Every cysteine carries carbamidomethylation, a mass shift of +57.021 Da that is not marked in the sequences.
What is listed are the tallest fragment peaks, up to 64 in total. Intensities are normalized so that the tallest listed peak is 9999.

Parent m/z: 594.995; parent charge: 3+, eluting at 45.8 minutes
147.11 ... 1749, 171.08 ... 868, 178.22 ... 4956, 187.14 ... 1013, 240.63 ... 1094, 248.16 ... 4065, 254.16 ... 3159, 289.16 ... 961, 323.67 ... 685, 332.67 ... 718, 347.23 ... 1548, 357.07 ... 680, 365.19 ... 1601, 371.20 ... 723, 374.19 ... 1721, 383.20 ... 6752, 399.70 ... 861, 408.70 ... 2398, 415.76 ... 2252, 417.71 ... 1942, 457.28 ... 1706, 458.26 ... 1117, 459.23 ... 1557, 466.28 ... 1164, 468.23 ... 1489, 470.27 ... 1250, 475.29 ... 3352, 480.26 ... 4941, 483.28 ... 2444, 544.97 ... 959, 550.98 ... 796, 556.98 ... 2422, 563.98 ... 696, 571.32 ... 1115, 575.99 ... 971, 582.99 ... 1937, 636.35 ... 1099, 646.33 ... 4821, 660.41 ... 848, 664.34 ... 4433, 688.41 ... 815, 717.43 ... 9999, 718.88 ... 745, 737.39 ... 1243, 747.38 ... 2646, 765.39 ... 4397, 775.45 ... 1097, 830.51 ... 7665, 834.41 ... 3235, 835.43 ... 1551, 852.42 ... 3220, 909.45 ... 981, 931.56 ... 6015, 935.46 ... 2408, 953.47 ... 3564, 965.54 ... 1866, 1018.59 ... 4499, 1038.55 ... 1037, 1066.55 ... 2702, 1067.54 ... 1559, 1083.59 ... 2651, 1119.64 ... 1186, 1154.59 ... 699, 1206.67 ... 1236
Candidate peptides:
1. RPEPPSTSTLK[GG]QVTK	99%
Mods: a diglycine remnant of ubiquitin on K11 | Calculated mass: 1781.9636 Da | Share of listed intensity explained: 76% | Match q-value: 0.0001 | Protein match: E3 ubiquitin-protein ligase RAD18 (RAD18, Q9NS91)
Peak identities: y5 at 717.43; y6 at 830.51; b3 at 383.20; y7 at 931.56; b4 at 480.26; b6-18 at 646.33; y8 at 1018.59; b6 at 664.34; b7 at 765.39; y2 at 248.16; b9 at 953.47; y4 at 475.29; b8-18 at 834.41; b8 at 852.42; b2 at 254.16; b10 at 1066.55; b7-18 at 747.38; b9-18 at 935.46; y6^2 at 415.76; b8-18^2 at 417.71; y1 at 147.11; b7-18^2 at 374.19; y4-18 at 457.28; b3-18 at 365.19; y3 at 347.23; b9-18^2 at 468.23; int K[GG]QV at 470.27; a7 at 737.39; y10 at 1206.67; y9 at 1119.64; y7^2 at 466.28; y4-17 at 458.26; int K[GG]QVT at 571.32; a6 at 636.35; b4^2 at 240.63; b5^2 at 289.16; b12^2 at 718.88; int K[GG]Q at 371.20; b6^2 at 332.67; b6-18^2 at 323.67

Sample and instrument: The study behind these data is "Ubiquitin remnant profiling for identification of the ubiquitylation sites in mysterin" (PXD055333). The sample under study is from Homo sapiens. Proteins were cut into peptides with trypsin. Mass spectrometer Orbitrap Fusion Lumos, fragmentation HCD.